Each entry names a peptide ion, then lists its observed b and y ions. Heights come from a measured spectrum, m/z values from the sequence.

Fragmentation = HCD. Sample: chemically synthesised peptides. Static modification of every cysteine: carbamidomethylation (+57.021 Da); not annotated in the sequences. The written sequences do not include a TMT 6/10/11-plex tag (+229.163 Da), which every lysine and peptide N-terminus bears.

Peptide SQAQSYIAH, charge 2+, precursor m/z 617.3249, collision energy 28
156.077 100 y1
227.114 28 y2
340.198 4 y3
445.261 1 b2
516.298 2 b3
644.357 7 b4
731.389 15 b5
894.452 44 b6
1007.536 48 b7
1078.573 77 b8

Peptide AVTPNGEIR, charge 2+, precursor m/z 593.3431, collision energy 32
175.119 27 y1
288.203 78 y2
301.207 21 b1
400.276 24 b2
474.267 100 y4
501.323 42 b3
685.363 3 y6
786.410 2 y7
885.479 2 y8
898.483 8 b7
1011.567 3 b8

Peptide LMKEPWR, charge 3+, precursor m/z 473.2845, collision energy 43
175.119 100 y1
343.254 40 b1
361.198 6 y2
416.280 56 b3++
458.251 71 y3
472.779 4 y5++
474.295 17 b2
480.801 74 b4++
529.328 11 b5++
538.300 9 y6++
587.294 5 y4
944.552 1 y5
1075.592 2 y6

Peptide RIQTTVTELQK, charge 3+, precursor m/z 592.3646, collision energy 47
193.639 16 b1++
250.181 4 b2++
314.211 10 b3++
364.734 14 b4++
376.276 100 y1
386.271 24 b1
415.258 44 b5++
464.793 16 b6++
499.355 21 b2
504.334 69 y2
515.316 15 b7++
579.838 11 b8++
617.418 30 y3
627.414 7 b3
728.462 11 b4
746.461 13 y4
829.509 14 b5
847.509 12 y5
928.578 4 b6
946.577 2 y6
1029.625 3 b7
1158.668 9 b8

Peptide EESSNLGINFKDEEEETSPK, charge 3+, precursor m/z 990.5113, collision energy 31
359.213 26 b1
376.276 15 y1
473.328 100 y2
488.255 32 b2
560.361 29 y3
575.287 15 b3
661.408 35 y4
776.362 24 b5
790.451 24 y5
825.435 18 y10++
839.464 35 b11++
889.446 26 b6
896.978 85 b12++
898.970 21 y11++
919.493 26 y6
946.468 21 b7
955.991 35 y12++
961.499 32 b13++
1012.533 15 y13++
1026.020 32 b14++
1041.044 38 y14++
1048.536 18 y7
1059.552 24 b8
1090.542 24 b15++
1097.586 15 y15++
1154.607 9 y16++
1155.063 41 b16++
1173.595 12 b9
1177.579 41 y8
1198.123 12 y17++
1205.587 21 b17++
1241.639 24 y18++
1249.103 26 b18++
1292.605 18 y9
1306.161 15 y19++
1320.663 6 b10
1649.863 3 y10

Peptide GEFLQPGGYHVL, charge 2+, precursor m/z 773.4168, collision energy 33
231.170 2 y2
287.192 2 b1
368.229 23 y3
416.234 7 b2
531.293 2 y4
563.303 11 b3
588.314 2 y5
645.336 10 y6
658.335 100 b10++
676.387 23 b4
707.869 29 b11++
742.388 20 y7
804.445 88 b5
958.520 6 b7
1015.541 19 b8
1178.604 42 b9